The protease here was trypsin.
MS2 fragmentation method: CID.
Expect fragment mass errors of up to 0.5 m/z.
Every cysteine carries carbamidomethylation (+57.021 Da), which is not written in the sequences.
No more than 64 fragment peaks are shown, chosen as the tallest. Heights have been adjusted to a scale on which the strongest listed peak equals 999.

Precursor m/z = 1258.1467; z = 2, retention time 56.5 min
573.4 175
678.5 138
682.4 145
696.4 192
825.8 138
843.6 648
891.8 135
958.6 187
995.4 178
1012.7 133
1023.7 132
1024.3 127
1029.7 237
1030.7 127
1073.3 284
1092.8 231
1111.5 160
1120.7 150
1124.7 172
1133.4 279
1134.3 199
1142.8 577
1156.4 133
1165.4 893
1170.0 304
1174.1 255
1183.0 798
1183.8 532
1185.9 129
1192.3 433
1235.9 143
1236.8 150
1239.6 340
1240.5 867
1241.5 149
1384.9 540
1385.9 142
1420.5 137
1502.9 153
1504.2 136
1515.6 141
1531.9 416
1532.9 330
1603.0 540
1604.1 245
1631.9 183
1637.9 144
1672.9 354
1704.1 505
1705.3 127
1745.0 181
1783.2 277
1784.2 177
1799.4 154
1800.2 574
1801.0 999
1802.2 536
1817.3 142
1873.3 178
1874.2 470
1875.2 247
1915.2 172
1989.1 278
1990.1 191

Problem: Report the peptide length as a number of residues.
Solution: 24 amino acid residues.

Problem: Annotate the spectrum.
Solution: {"y(5)": 573.4, "y(8) +AAK": 843.6, "y(9) +D": 958.6, "y(10) +A": 1029.7, "y(11) +L": 1142.8, "y(13) +NQ": 1384.9, "y(14) +F": 1531.9, "y(15) +A": 1603.0, "y(16) +T": 1704.1, "y(19)++ +NDL": 1023.7, "y(20)++ +V": 1073.3, "y(22)++ +LA": 1165.4, "b(16)": 1672.9, "y(10)-NH3": 1012.7, "y(11)-H2O": 1124.7, "y(22)-H2O++": 1156.4, "b(7)-NH3": 682.4, "y(18)-NH3 or a(19)": 1915.2, "y(10) M+1": 1030.7, "y(13) M+1": 1385.9, "y(14) M+1": 1532.9, "y(15) M+1": 1604.1}

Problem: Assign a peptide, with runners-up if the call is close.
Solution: ADLAVNDLTAFNQLADAAKAQLNK
Confidence: 0.99
Also possible: none

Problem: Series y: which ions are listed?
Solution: y5, y8, y9, y10, y11, y13, y14, y15, y16, y19, y20 and y22.

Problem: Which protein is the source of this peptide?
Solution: Large ribosomal subunit protein bL20 (rplT, P55873), residues 96 to 119.